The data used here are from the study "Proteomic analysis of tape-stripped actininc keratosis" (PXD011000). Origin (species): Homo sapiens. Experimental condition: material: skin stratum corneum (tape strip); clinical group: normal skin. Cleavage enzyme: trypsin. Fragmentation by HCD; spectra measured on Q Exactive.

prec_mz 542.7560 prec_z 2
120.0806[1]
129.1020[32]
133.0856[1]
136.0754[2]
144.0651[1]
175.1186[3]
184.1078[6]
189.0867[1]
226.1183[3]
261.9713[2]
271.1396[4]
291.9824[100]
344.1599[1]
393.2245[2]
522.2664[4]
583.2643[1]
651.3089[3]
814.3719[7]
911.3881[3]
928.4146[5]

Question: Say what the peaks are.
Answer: 175.1186 (y1 +R); 393.2245 (y3 +FA); 522.2664 (y4 +E); 651.3089 (y5 +E); 814.3719 (y6 +Y); 928.4146 (y7 +N); 271.1396 (b2 +[+57.0215]-VN); 911.3881 (y7-NH3); 129.1020 (a1); 120.0806 (F immonium); 136.0754 (Y immonium)

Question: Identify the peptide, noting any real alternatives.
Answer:
1. [+57.0215]-VNYEEFAR (strong)

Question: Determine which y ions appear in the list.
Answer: y1, y3, y4, y5, y6 and y7.

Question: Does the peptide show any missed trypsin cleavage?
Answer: The peptide contains none.

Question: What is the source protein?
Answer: Calmodulin-like protein 5 (CALML5, Q9NZT1), residues 134 to 141.

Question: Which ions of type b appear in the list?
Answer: b2.